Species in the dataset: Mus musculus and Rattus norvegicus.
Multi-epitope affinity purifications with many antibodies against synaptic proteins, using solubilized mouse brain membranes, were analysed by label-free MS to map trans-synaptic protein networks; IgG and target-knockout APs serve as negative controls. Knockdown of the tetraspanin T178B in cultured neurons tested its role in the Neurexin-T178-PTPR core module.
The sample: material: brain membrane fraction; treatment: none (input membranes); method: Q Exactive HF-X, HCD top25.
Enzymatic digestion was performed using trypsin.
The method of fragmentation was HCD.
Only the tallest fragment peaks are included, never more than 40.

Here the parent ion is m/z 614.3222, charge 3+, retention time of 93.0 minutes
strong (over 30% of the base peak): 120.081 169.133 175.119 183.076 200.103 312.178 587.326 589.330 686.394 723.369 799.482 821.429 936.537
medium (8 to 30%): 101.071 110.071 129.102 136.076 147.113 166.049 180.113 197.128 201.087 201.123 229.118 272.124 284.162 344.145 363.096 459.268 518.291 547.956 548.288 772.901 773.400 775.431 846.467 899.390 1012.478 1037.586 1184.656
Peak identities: y1 175.119, y4 459.268, y5 587.326, y6 686.394, y7 799.482, y8 936.537, y9 1037.586, y10 1184.656, y12²⁺ 723.369, y13²⁺ 772.901, y14²⁺ 821.429, y14³⁺ 547.956, b2 200.103, b2-NH3 183.076, int. PV-CO 169.133, int. PV 197.128, int. PVS 284.162, Imm-Q 101.071, Imm-H 110.071, Imm-F 120.081, y14³⁺ isotope 548.288, y13²⁺ isotope 773.400
Suggested sequence: AQPVSC(pam)FTHLVQANVR, 75%; alternatively another sequence or form, 25%
Measured neutral mass: 1839.945 Da